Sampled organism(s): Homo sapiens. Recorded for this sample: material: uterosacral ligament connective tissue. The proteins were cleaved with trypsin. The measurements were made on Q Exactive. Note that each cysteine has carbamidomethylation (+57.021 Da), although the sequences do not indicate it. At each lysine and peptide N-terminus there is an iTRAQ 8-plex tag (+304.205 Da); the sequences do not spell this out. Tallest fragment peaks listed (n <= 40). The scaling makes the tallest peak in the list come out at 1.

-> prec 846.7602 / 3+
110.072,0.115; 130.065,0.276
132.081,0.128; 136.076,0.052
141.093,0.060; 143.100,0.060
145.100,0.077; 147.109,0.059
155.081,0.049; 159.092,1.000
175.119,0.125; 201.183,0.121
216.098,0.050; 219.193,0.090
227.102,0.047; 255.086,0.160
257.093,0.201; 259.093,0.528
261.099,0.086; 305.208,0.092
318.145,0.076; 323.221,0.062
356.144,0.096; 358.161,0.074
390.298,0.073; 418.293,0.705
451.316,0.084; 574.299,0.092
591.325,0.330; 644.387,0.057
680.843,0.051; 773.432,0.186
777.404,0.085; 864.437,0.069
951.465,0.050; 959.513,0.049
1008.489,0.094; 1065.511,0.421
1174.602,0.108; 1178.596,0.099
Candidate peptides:
1. LPEEWSQWLGGSSWPGYVR [very strong, 99%]
Modifications: only the fixed ones
Formula: C112[13C]7H168N29[15N]O32
Matched intensity: 71%
Protein match: Heat shock protein beta-1 (HSPB1, P04792)
Residues: 38-56
Protein's organism: Homo sapiens
Labelled peaks: immonium Y (136.076), PG internal (155.081), immonium W (159.092), y(1) (175.119), SQ internal (216.098), PE internal (227.102), EE internal (259.093), PGY internal (318.145), PEE internal (356.144), a(1) (390.298), b(1) (418.293), y(5)-NH3 (574.299), y(5) (591.325), b(3) (644.387), b(4) (773.432), y(6) (777.404), y(7) (864.437), y(8) (951.465), b(5) (959.513), y(9) (1008.489), y(10) (1065.511), b(7) (1174.602), y(11) (1178.596)